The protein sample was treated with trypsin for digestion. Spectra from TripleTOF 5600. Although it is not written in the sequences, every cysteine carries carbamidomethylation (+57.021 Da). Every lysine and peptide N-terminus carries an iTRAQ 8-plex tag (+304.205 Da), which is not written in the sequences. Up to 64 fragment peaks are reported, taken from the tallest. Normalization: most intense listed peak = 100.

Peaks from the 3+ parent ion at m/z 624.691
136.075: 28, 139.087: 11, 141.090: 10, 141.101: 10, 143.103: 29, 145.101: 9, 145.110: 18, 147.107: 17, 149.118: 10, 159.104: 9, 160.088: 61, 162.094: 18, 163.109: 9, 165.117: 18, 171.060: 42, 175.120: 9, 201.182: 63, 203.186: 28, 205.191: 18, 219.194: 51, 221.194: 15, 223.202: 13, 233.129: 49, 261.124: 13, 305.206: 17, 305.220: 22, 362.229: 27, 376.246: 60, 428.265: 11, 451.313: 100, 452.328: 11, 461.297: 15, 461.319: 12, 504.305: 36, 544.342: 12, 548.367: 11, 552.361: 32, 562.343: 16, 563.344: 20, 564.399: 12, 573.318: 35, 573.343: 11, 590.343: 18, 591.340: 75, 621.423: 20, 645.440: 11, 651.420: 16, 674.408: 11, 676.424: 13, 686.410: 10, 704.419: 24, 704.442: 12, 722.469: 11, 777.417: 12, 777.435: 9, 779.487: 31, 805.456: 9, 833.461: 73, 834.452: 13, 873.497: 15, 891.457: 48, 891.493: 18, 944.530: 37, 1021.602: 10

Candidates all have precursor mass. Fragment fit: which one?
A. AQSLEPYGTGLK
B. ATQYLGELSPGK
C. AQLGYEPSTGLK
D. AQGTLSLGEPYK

AQSLEPYGTGLK, choice A.

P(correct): 99%
Fragment ions: y1 at 451.313, b3 at 591.340, b5 at 833.461, b1 at 376.246, b2 at 504.305, b3-H2O at 573.318, y5 at 779.487, imm(Y) at 136.075, b4 at 704.419, a3 at 563.344, y3 at 621.423, a4 at 676.424, y2 at 564.399, y4 at 722.469, b4-H2O at 686.410, y7-H2O at 1021.602